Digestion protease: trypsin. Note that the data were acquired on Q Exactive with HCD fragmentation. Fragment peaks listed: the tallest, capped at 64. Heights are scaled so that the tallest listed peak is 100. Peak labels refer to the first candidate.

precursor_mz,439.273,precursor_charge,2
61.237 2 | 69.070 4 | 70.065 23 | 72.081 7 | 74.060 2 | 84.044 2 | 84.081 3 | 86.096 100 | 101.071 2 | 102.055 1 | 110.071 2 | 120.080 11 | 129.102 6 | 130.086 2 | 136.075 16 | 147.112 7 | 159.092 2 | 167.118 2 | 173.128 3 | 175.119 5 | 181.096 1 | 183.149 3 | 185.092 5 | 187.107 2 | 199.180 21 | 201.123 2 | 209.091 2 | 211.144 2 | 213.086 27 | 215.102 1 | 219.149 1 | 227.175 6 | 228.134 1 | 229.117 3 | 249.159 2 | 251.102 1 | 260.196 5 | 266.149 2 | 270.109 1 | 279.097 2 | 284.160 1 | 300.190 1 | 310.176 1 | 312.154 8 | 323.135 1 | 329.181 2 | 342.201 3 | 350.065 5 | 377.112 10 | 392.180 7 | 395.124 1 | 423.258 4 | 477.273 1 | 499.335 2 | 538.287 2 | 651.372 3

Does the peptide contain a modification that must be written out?
Nope.

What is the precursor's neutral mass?
876.531 Da, calculated as (m/z − 1.00728) × 2.

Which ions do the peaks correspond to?
84.081	K-NH3 immonium
86.096	L/I immonium
129.102	y1-H2O
130.086	y1-NH3
136.075	Y immonium
147.112	y1
199.180	a2
201.123	internal LD-CO
227.175	b2
229.117	internal LD
251.102	internal DY-CO
260.196	y2
279.097	internal DY
342.201	internal LLD
392.180	internal LDY
423.258	y3
538.287	y4
651.372	y5

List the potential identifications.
{"ILLDYLK": 0.98}